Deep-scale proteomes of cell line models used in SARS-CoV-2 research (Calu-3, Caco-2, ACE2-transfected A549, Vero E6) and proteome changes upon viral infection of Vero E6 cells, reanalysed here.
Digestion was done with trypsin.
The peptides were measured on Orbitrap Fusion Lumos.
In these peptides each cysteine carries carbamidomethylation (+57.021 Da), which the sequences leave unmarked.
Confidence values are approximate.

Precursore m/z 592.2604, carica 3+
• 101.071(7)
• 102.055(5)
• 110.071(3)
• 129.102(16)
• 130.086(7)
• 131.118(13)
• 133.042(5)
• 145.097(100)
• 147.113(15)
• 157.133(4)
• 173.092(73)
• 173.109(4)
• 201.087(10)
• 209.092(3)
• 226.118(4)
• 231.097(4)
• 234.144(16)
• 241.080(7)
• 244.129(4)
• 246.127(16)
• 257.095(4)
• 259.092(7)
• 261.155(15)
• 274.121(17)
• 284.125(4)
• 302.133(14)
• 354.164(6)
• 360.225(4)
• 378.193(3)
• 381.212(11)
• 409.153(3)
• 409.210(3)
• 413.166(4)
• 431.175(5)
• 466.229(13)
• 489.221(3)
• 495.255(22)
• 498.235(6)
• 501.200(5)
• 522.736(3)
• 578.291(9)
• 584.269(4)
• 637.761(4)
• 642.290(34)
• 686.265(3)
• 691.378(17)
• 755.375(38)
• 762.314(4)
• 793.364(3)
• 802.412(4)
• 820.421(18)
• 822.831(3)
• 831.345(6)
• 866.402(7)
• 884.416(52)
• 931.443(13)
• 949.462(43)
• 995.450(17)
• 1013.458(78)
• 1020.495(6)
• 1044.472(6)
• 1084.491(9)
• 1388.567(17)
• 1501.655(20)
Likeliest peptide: ICLNDDGGHCCLVNK (high)
Molecular formula: C70H115N23O25S3 | Theoretical neutral mass: 1773.7597 Da | Precursor mass error: -0.2 ppm | Backbone bonds with an ion: 9 of 14 | Measured neutral mass: 1773.759 Da | Residues whose order the peaks leave open: G7-H9, C10-L12
Labelled peaks: 147.113 [y1] | 261.155 [y2] | 360.225 [y3] | 793.364 [y6] | 1044.472 [y9] | 522.736 [y9++] | 637.761 [y11++] | 1388.567 [y12] | 1501.655 [y13] | 831.345 [y14++] | 274.121 [b2] | 129.102 [y1-H2O] | 130.086 [y1-NH3] | 244.129 [y2-NH3] | 822.831 [y14-NH3++] | 246.127 [a2] | 110.071 [H immonium] | 133.042 [C(cam) immonium]